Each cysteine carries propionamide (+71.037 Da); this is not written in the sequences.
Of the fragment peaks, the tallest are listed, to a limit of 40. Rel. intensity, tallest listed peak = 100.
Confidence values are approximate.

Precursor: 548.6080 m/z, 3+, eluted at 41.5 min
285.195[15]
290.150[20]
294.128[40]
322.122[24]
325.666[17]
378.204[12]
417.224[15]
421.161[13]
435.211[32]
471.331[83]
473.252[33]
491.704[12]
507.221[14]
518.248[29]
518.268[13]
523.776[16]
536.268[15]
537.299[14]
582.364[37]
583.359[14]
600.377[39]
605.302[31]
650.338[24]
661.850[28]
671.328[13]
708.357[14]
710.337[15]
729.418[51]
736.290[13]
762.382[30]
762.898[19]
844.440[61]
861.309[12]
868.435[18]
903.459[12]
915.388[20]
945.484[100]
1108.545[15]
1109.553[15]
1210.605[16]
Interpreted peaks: 294.128 = a2 | 322.122 = b2 | 378.204 = internal ITY | 435.211 = b3 | 471.331 = y4 | 473.252 = y8++ | 518.248 = b4-H2O | 582.364 = y5-H2O | 600.377 = y5 | 605.302 = y10++ | 661.850 = y11++ | 729.418 = y6 | 844.440 = y7 | 915.388 = b7 | 945.484 = y8 | 1108.545 = y9 | 1109.553 = y9 M+1
Likeliest peptide: CFITYTDEEPVKK - 99%
PTMs: only the fixed ones | Monoisotopic mass: 1642.7913 Da | Mass error: +6.6 ppm | Bond coverage: 8 of 12 | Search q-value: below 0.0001 | From protein: Heterogeneous nuclear ribonucleoprotein D-like (HNRNPDL, O14979) | Protein positions: 277-289 | Protein's organism: Homo sapiens | Order not shown by the fragments: C1-F2, P10-K13

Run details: Sample from Homo sapiens. Conditions of this sample: material: cerebral cortex; clinical group: chronic traumatic encephalopathy; extract: sarkosyl-insoluble fraction. Cleavage enzyme: trypsin. Acquisition instrument: timsTOF Pro.